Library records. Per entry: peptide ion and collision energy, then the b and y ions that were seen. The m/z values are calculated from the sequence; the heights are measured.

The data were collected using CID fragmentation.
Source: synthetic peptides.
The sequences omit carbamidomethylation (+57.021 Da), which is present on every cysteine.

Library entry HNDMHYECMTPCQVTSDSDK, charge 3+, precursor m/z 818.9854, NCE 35
- 318.121/10 b5++
- 349.172/60 y3
- 367.136/40 b3
- 399.653/20 b6++
- 464.199/90 y4
- 498.177/80 b4
- 520.222/20 y9++
- 544.190/290 b8++
- 551.231/80 y5
- 568.748/450 y10++
- 609.710/230 b9++
- 619.272/100 y11++
- 635.235/110 b5
- 652.278/250 y6
- 660.234/490 b10++
- 708.760/20 b11++
- 751.347/80 y7
- 764.807/30 y13++
- 788.775/100 b12++
- 798.299/90 b6
- 852.805/50 b13++
- 879.405/70 y8
- 902.339/180 b14++
- 910.860/50 y15++
- 927.341/100 b7
- 952.863/80 b15++
- 979.390/20 y16++
- 996.379/30 b16++
- 1039.436/80 y9
- 1044.910/120 y17++
- 1053.892/60 b17++
- 1087.372/30 b8
- 1097.408/40 b18++
- 1102.424/60 y18++
- 1136.489/999 y10
- 1154.922/80 b19++
- 1159.445/90 y19++
- 1218.412/80 b9
- 1237.536/160 y11
- 1319.460/180 b10
- 1368.577/30 y12
- 1528.608/40 y13

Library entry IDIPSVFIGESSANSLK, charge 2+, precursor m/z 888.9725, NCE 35
- 342.202/10 b3
- 347.229/10 y3
- 461.272/40 y4
- 526.287/20 b5
- 532.309/40 y5
- 619.341/80 y6
- 625.356/80 b6
- 706.373/140 y7
- 718.375/999 y14++
- 772.424/110 b7
- 774.917/280 y15++
- 835.416/90 y8
- 892.437/50 y9
- 942.529/50 b9
- 1005.521/240 y10
- 1071.572/60 b10
- 1152.589/619 y11
- 1158.604/40 b11
- 1251.658/40 y12
- 1316.673/20 b13
- 1338.690/40 y13
- 1430.716/40 b14
- 1435.743/290 y14
- 1517.748/10 b15
- 1630.832/30 b16

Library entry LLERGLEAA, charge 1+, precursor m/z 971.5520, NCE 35
- 356.218/10 b3
- 512.319/190 b4
- 569.341/60 b5
- 616.341/380 y6
- 682.425/160 b6
- 745.384/50 y7
- 811.467/999 b7
- 858.468/10 y8
- 882.504/330 b8

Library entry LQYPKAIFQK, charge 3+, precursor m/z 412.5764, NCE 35
- 147.113/20 y1
- 242.150/180 b2
- 303.684/30 y5++
- 315.684/20 b5++
- 367.732/70 y6++
- 405.213/20 b3
- 416.258/10 y7++
- 422.240/70 y3
- 497.790/999 y8++
- 535.324/30 y4
- 545.308/20 b9++
- 561.819/180 y9++
- 606.361/40 y5
- 630.361/10 b5

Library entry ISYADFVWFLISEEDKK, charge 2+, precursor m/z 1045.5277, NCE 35
- 390.235/36 y3
- 519.277/73 y4
- 550.251/54 b5
- 648.320/127 y5
- 697.319/73 b6
- 735.352/490 y6
- 770.906/73 y12++
- 796.388/127 b7
- 828.419/91 y13++
- 848.436/291 y7
- 863.938/109 y14++
- 945.470/164 y15++
- 961.520/363 y8
- 972.475/54 b16++
- 982.467/164 b8
- 988.986/109 y16++
- 1108.589/454 y9
- 1129.535/109 b9
- 1242.619/127 b10
- 1294.668/999 y10
- 1355.703/109 b11
- 1393.736/309 y11
- 1540.805/164 y12
- 1655.832/91 y13
- 1726.869/18 y14
- 1815.848/54 b15

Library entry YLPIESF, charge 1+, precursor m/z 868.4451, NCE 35
- 374.207/20 b3
- 382.161/20 y3
- 487.292/50 b4
- 592.298/999 y5
- 616.334/210 b5
- 703.366/230 b6
- 705.382/20 y6

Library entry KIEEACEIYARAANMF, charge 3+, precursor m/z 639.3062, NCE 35
- 297.127/50 y2
- 411.170/100 y3
- 472.226/20 y8++
- 482.207/10 y4
- 487.237/50 b8++
- 500.271/20 b4
- 553.244/50 y5
- 568.768/60 b9++
- 571.309/20 b5
- 604.287/30 b10++
- 682.337/100 b11++
- 709.345/30 y6
- 717.856/80 b12++
- 753.375/779 b13++
- 780.382/40 y7
- 810.396/549 b14++
- 837.866/10 y14++
- 860.382/40 b7
- 875.916/999 b15++
- 894.408/10 y15++
- 943.445/60 y8
- 973.466/20 b8

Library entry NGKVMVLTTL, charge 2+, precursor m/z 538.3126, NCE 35
- 233.150/520 y2
- 300.167/70 b3
- 315.176/28 b6++
- 334.197/338 y3
- 371.718/113 b7++
- 399.235/141 b4
- 422.241/577 b8++
- 447.281/746 y4
- 472.765/999 b9++
- 481.291/450 y9++
- 530.276/605 b5
- 546.350/141 y5
- 629.344/943 b6
- 677.390/70 y6
- 742.428/732 b7
- 776.459/70 y7
- 843.476/549 b8
- 944.523/155 b9
- 961.575/127 y9

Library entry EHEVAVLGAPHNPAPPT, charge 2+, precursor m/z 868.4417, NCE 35
- 267.109/20 b2
- 314.171/719 y3
- 385.208/10 y4
- 396.151/70 b3
- 482.261/70 y5
- 495.220/50 b4
- 536.283/10 y11++
- 566.257/120 b5
- 596.304/60 y6
- 621.336/50 y13++
- 627.815/30 b12++
- 665.325/360 b6
- 670.870/20 y14++
- 676.341/20 b13++
- 711.860/60 b14++
- 733.363/50 y7
- 735.391/20 y15++
- 760.386/470 b15++
- 778.409/569 b7
- 803.920/40 y16++
- 808.913/110 b16++
- 830.416/759 y8
- 835.431/250 b8
- 901.453/220 y9
- 906.468/619 b9
- 958.474/739 y10
- 1003.521/20 b10
- 1071.558/410 y11
- 1140.580/60 b11
- 1170.627/140 y12
- 1241.664/110 y13
- 1254.623/110 b12
- 1340.732/50 y14
- 1422.712/999 b14
- 1469.775/30 y15
- 1519.765/20 b15

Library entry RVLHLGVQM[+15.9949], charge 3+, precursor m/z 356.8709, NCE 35
- 166.053/210 y1
- 253.664/20 b4++
- 256.177/20 b2
- 294.112/20 y2
- 310.206/20 b5++
- 338.716/110 b6++
- 350.676/340 y6++
- 388.250/330 b7++
- 452.280/999 b8++
- 456.752/60 y8++
- 506.320/10 b4